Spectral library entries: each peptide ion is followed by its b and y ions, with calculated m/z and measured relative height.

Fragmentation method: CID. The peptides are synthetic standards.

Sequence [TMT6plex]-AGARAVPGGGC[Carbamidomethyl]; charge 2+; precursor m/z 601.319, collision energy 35
585.3670 ... 100 <b4>,
447.1656 ... 95 <y5>,
755.4725 ... 52 <b6>,
512.2985 ... 39 <b10^2+>,
546.2341 ... 23 <y6>,
901.4308 ... 14 <y10>,
293.0914 ... 13 <y3>,
429.2659 ... 12 <b3>,
426.7663 ... 11 <b7^2+>,
378.2399 ... 9 <b6^2+>,
483.7878 ... 8 <b9^2+>,
656.4041 ... 8 <b5>,
301.2073 ... 7 <b1>,
179.0485 ... 6 <y1>,
328.7057 ... 6 <b5^2+>,
1023.5897 ... 6 <b10>,
455.2770 ... 5 <b8^2+>,
350.1129 ... 4 <y4>,
909.5468 ... 4 <b8>,
236.0699 ... 3 <y2>,
358.2288 ... 3 <b2>,
387.1898 ... 3 <y8^2+>,
773.3723 ... 3 <y8>,
844.4094 ... 3 <y9>,
852.5253 ... 3 <b7>,
422.7083 ... 2 <y9^2+>,
451.2191 ... 2 <y10^2+>,
617.2712 ... 2 <y7>,
966.5682 ... 2 <b9>

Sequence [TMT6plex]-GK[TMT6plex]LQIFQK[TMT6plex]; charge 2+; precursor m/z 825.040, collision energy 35
651.4027 ... 100 <y3>,
885.5922 ... 82 <b4>,
998.6763 ... 69 <b5>,
1273.8032 ... 67 <b7>,
376.2757 ... 58 <y1>,
644.4496 ... 51 <b2>,
764.4868 ... 50 <y4>,
1005.6295 ... 49 <y6>,
1145.7446 ... 48 <b6>,
504.3343 ... 47 <y2>,
757.5336 ... 44 <b3>,
892.5453 ... 42 <y5>,
637.4053 ... 38 <b7^2+>,
681.9473 ... 27 <y7^2+>,
573.3760 ... 12 <b6^2+>,
499.8418 ... 9 <b5^2+>,
443.2997 ... 8 <b4^2+>,
1362.8873 ... 7 <y7>,
287.1917 ... 3 <b1>,
503.3184 ... 2 <y6^2+>

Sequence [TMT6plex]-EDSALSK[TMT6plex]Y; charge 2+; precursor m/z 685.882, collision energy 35
474.2397 ... 100 <b2>,
897.5243 ... 89 <y6>,
595.3451 ... 80 <b7^2+>,
626.3711 ... 30 <y3>,
1012.5513 ... 27 <y7>,
745.3929 ... 24 <b5>,
632.3089 ... 20 <b4>,
359.2128 ... 18 <b1>,
739.4551 ... 18 <y4>,
539.3391 ... 14 <y2>,
810.4922 ... 14 <y5>,
561.2718 ... 12 <b3>,
832.4250 ... 9 <b6>

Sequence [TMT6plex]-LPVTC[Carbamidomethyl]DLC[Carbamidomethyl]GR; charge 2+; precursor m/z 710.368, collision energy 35
1077.4816 ... 100 <y9>,
505.2551 ... 34 <y4>,
343.2543 ... 33 <b1>,
915.4807 ... 32 <b6>,
539.3754 ... 8 <b3>,
881.3604 ... 7 <y7>,
1028.5648 ... 4 <b7>,
780.3127 ... 3 <y6>,
620.2820 ... 2 <y5>,
640.4232 ... 2 <b4>,
800.4538 ... 2 <b5>,
980.4288 ... 2 <y8>,
1188.5955 ... 2 <b8>,
1245.6169 ... 2 <b9>,
440.3070 ... 1 <b2>

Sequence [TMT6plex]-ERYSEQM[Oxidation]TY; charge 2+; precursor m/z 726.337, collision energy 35
635.8004 ... 100 <b8^2+>,
585.2766 ... 91 <b7^2+>,
511.7589 ... 62 <b6^2+>,
894.4518 ... 46 <b5>,
1022.5104 ... 35 <b6>,
430.1642 ... 27 <y3>,
447.7296 ... 27 <b5^2+>,
283.1288 ... 23 <y2>,
359.2128 ... 20 <b1>,
1169.5459 ... 20 <b7>,
515.3139 ... 18 <b2>,
1093.4619 ... 16 <y8>,
678.3773 ... 11 <b3>,
765.4092 ... 11 <b4>,
383.2083 ... 5 <b4^2+>,
558.2228 ... 5 <y4>,
687.2654 ... 4 <y5>,
937.3608 ... 4 <y7>

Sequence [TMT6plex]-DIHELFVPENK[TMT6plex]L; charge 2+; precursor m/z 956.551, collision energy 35
829.4981 ... 100 <y5>,
1083.6036 ... 50 <b7>,
984.5352 ... 35 <b6>,
928.5665 ... 27 <y6>,
837.4668 ... 26 <b5>,
724.3827 ... 23 <b4>,
1075.6349 ... 23 <y7>,
891.0035 ... 21 <b11^2+>,
1188.7190 ... 18 <y8>,
345.1971 ... 11 <b1>,
595.3401 ... 10 <b3>,
458.2812 ... 9 <b2>,
603.4027 ... 9 <y3>,
1317.7616 ... 9 <y9>,
1454.8204 ... 9 <y10>,
1567.9045 ... 5 <y11>,
784.4559 ... 4 <y11^2+>,
489.3598 ... 3 <y2>,
712.3746 ... 3 <b10^2+>,
727.9139 ... 2 <y10^2+>,
732.4453 ... 2 <y4>,
1309.6990 ... 2 <b9>

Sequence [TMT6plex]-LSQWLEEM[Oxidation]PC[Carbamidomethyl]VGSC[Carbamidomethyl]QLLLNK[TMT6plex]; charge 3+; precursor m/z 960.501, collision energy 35
1262.6288 ... 100 <b8>,
716.4868 ... 51 <y4>,
603.4027 ... 46 <y3>,
490.3187 ... 44 <y2>,
376.2757 ... 37 <y1>,
857.5082 ... 37 <b5>,
829.5709 ... 33 <y5>,
1261.7136 ... 32 <y9>,
1115.5934 ... 30 <b7>,
1117.6600 ... 21 <y7>,
343.2543 ... 18 <b1>,
882.9540 ... 18 <y13^2+>,
986.5508 ... 18 <b6>,
1618.7806 ... 18 <b11>,
1764.9008 ... 18 <y13>,
558.3448 ... 16 <b3>,
744.4242 ... 16 <b4>,
1204.6921 ... 11 <y8>,
559.3337 ... 9 <y7^2+>,
1011.9966 ... 9 <y15^2+>,
1161.5784 ... 7 <y17^2+>,
1269.1237 ... 7 <y19^2+>,
1762.8341 ... 7 <b13>,
358.7470 ... 5 <y4^2+>,
430.2863 ... 5 <b2>,
680.8947 ... 5 <y10^2+>,
1068.5387 ... 5 <y16^2+>,
1359.6816 ... 5 <b9>,
1360.7820 ... 5 <y10>,
1519.7123 ... 5 <b10>,
1520.8126 ... 5 <y11>,
1617.8654 ... 5 <y12>,
1675.8021 ... 5 <b12>,
415.2891 ... 4 <y5^2+>,
947.4753 ... 4 <y14^2+>,
1225.6077 ... 4 <y18^2+>,
479.3184 ... 2 <y6^2+>

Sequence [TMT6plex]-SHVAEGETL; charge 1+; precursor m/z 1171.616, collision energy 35
939.4733 ... 100 <b7>,
753.4092 ... 76 <b5>,
553.3296 ... 56 <b3>,
624.3667 ... 47 <b4>,
1040.5210 ... 37 <b8>,
454.2611 ... 28 <b2>,
810.4307 ... 20 <b6>,
855.4207 ... 19 <y8>,
619.2933 ... 2 <y6>

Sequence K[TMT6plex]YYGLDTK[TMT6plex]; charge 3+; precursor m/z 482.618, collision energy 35
427.7523 ... 100 <b5^2+>,
535.7896 ... 58 <b7^2+>,
592.3503 ... 53 <y3>,
376.2757 ... 37 <y1>,
741.4133 ... 31 <b4>,
521.3285 ... 29 <b2>,
684.3918 ... 23 <b3>,
371.2103 ... 22 <b4^2+>,
381.7316 ... 11 <y5^2+>,
463.2632 ... 9 <y6^2+>,
854.4974 ... 7 <b5>,
353.2209 ... 4 <y4^2+>,
342.6996 ... 3 <b3^2+>,
705.4344 ... 3 <y4>,
296.6788 ... 2 <y3^2+>,
762.4559 ... 2 <y5>,
544.7949 ... 1 <y7^2+>

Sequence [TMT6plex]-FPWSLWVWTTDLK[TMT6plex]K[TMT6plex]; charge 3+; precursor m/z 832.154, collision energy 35
1060.0927 ... 100 <b13^2+>,
377.2386 ... 93 <b1>,
423.8125 ... 34 <y3^2+>,
675.4133 ... 26 <y7^2+>,
376.2757 ... 22 <y1>,
860.4868 ... 22 <b5>,
747.4027 ... 18 <b4>,
1062.6923 ... 14 <y5>,
1145.6345 ... 14 <b7>,
1349.8193 ... 14 <y7>,
846.6177 ... 13 <y3>,
1163.7400 ... 13 <y6>,
817.9872 ... 12 <y9^2+>,
733.5336 ... 11 <y2>,
1046.5662 ... 11 <b6>,
724.9475 ... 10 <y8^2+>,
961.6447 ... 8 <y4>,
474.2914 ... 7 <b2>,
918.0452 ... 7 <y11^2+>,
1648.8362 ... 7 <b11>,
582.3737 ... 6 <y6^2+>,
660.3707 ... 5 <b3>,
1448.8877 ... 5 <y8>,
874.5292 ... 4 <y10^2+>,
481.3260 ... 3 <y4^2+>,
531.8498 ... 3 <y5^2+>,
1011.0848 ... 3 <y12^2+>,
1331.7139 ... 3 <b8>,
367.2704 ... 2 <y2^2+>,
1432.7615 ... 2 <b9>,
1634.9670 ... 1 <y9>

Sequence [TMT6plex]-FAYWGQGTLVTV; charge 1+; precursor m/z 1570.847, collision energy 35
1352.7201 ... 100 <b10>,
1253.6516 ... 50 <b9>,
1453.7677 ... 31 <b11>,
1140.5675 ... 28 <b8>,
982.4984 ... 21 <b6>,
797.4184 ... 16 <b4>,
611.3391 ... 11 <b3>,
1039.5199 ... 11 <b7>,
854.4398 ... 9 <b5>,
448.2757 ... 2 <b2>,
960.5149 ... 2 <y9>,
1123.5782 ... 2 <y10>

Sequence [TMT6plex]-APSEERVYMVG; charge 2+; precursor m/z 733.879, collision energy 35
1166.5510 ... 100 <y10>,
696.3632 ... 93 <b10^2+>,
724.3810 ... 68 <y6>,
853.4236 ... 59 <y7>,
614.3347 ... 54 <b4>,
646.8290 ... 50 <b9^2+>,
301.2073 ... 39 <b1>,
491.7368 ... 17 <y8^2+>,
581.3087 ... 14 <b8^2+>,
450.2429 ... 13 <b6^2+>,
743.3773 ... 9 <b5>,
1292.6506 ... 8 <b9>,
982.4662 ... 7 <y8>,
485.2921 ... 6 <b3>,
499.7770 ... 4 <b7^2+>,
1069.4983 ... 4 <y9>,
535.2527 ... 3 <y9^2+>,
568.2800 ... 3 <y5>,
583.7792 ... 3 <y10^2+>,
398.2601 ... 2 <b2>,
899.4784 ... 2 <b6>,
998.5468 ... 2 <b7>,
1161.6101 ... 2 <b8>